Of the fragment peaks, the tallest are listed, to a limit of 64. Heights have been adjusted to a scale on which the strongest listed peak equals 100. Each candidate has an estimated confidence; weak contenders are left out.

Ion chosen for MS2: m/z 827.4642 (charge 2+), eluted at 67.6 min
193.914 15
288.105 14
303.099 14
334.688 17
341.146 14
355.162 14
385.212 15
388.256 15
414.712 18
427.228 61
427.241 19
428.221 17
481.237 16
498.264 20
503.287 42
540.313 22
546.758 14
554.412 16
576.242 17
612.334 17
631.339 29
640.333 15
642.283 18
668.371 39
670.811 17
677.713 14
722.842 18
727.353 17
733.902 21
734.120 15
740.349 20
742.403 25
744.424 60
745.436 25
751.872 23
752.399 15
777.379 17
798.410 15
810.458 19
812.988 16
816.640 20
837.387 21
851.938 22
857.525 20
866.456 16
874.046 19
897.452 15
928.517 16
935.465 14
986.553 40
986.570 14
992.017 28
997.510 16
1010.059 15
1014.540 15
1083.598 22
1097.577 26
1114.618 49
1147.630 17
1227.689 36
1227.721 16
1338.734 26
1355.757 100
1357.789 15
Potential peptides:
1) [+57.0215]-IQQLQEILQDLQK 0.90
Modified residues: carbamidomethylation on the N-terminus; Monoisotopic mass: 1652.9097 Da; Precursor error: +2.5 ppm; Bond coverage: 10 of 12; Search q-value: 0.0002; Order taken from the database: L11-K13
Peak assignments: 388.256 is y3+; 503.287 is y4+; 631.339 is y5+; 744.424 is y6+; 857.525 is y7+; 986.553 is y8+; 1114.618 is y9+; 1227.689 is y10+; 1355.757 is y11+; 742.403 is y12++; 427.228 is b3+; 540.313 is b4+; 668.371 is b5+; 1097.577 is y9-NH3+; 1338.734 is y11-NH3+; 733.902 is y12-NH3++; 498.264 is internal QQLQ

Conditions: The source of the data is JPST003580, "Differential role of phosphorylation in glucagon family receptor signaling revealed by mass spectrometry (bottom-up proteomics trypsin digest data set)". This one is from Homo sapiens. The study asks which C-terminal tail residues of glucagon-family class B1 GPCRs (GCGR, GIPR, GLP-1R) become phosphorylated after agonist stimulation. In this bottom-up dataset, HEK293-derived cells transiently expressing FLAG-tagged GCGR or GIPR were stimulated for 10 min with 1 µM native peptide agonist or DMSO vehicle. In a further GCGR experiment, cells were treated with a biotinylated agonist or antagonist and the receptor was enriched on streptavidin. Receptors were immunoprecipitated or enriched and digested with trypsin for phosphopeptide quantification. Sample conditions: strain: FreeStyle 293-F; material: cells; treatment: vehicle (DMSO); time: 10 min. The sample was digested using trypsin.